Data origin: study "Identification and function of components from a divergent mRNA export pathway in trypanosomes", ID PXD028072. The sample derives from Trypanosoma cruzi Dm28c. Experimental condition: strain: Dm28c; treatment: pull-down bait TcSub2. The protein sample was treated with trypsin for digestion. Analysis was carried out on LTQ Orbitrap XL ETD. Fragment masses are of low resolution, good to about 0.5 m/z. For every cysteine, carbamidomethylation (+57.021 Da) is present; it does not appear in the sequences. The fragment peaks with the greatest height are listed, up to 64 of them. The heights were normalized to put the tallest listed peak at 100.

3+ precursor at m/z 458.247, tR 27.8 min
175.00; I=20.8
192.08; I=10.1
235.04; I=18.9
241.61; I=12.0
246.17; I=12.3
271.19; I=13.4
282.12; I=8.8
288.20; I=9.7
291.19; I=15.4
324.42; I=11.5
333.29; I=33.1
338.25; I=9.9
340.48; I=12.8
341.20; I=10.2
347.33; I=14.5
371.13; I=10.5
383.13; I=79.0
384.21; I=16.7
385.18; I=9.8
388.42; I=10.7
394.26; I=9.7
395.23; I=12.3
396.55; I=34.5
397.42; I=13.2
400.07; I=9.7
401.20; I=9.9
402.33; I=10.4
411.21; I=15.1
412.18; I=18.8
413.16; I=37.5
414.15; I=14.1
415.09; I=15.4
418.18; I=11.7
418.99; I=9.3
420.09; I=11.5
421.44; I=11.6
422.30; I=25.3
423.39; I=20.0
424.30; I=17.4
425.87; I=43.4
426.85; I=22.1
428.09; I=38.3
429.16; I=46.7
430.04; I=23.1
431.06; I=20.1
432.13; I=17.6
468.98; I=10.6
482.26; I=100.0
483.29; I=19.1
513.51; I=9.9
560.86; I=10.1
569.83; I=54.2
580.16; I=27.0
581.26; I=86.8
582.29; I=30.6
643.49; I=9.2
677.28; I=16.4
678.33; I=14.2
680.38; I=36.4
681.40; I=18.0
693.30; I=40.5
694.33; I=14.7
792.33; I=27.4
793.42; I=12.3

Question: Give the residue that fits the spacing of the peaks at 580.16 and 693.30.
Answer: The gap comes to 113.14. The residue that fits is leucine or isoleucine (L/I), residue mass 113.08.

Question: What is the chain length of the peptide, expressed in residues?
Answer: Length: 12 residues.

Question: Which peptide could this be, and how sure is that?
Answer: PHCQGIVVVHAR (0.99)

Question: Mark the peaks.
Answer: 482.26 -> y(4), 581.26 -> y(5), 383.13 -> y(3), 569.83 -> y(10)++, 425.87 -> y(8)++, 693.30 -> b(6), 680.38 -> y(6), 396.55 -> b(7)++, 582.29 -> y(5) isotope, 792.33 -> b(7), 580.16 -> b(5), 175.00 -> y(1), 483.29 -> y(4) isotope, 235.04 -> b(2), 681.40 -> y(6) isotope, 384.21 -> y(3) isotope, 694.33 -> b(6) isotope, 347.33 -> b(6)++, 246.17 -> y(2)